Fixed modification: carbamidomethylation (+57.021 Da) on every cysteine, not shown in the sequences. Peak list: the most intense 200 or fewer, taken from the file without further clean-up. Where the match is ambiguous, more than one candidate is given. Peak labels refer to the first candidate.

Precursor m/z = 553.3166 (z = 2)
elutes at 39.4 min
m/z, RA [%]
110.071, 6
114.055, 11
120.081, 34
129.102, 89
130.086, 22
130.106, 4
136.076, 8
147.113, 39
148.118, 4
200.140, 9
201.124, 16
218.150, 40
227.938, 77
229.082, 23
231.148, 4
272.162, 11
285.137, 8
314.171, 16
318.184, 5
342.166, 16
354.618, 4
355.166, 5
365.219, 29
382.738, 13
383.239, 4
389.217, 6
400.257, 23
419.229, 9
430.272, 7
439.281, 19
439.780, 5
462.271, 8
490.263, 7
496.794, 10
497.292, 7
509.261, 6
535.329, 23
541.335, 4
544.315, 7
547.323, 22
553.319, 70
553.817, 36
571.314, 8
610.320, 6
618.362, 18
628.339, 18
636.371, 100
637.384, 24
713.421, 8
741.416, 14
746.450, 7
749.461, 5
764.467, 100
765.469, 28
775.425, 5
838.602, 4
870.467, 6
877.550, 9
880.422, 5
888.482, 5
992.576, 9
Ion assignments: 147.113 y1 | 218.150 y2 | 365.219 y3 | 535.329 y5 | 636.371 y6 | 764.467 y7 | 382.738 y7^2 | 877.550 y8 | 439.281 y8^2 | 992.576 y9 | 496.794 y9^2 | 114.055 b1 | 229.082 b2 | 342.166 b3 | 571.314 b5 | 741.416 b7 | 888.482 b8 | 129.102 y1-18 | 130.086 y1-17 | 200.140 y2-18 | 201.124 y2-17 | 618.362 y6-18 | 746.450 y7-18 | 430.272 y8-18^2 | 610.320 b6-18 | 870.467 b8-18 | 314.171 a3 | 713.421 a7 | 544.315 prec-18^2 | 553.319 prec^2 | 272.162 internal TGI | 318.184 internal GIF | 389.217 internal GIFA | 400.257 internal IKTG | 419.229 internal TGIF | 120.081 immonium F | 130.106 y1-18 iso1 | 148.118 y1 iso1 | 383.239 y7^2 iso1 | 439.780 y8^2 iso1 | 497.292 y9^2 iso1 | 553.817 prec^2 iso1 | 765.469 y7 iso1
Proposed sequence: (+42.01)-ADIKTGIFAK
Assignment confidence: high
Modifications: acetylation on the N-terminus; Formula: C51H84N12O15; Theoretical neutral mass: 1104.6179 Da; Mass error: +0.7 ppm; Source protein: Amphiphysin (Amph, Q7TQF7); Residues: 2-11; Taxon: Mus musculus; Precursor neutral mass: 1104.619 Da; Stretches of unproven order: G6-I7

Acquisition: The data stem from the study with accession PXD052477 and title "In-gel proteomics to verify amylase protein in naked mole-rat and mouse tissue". The study covers Mus musculus and Heterocephalus glaber. The sample: extract: in-gel tryptic digest. The peptides come from proteins digested with trypsin. Instrument = Orbitrap Exploris 480; fragmentation = HCD.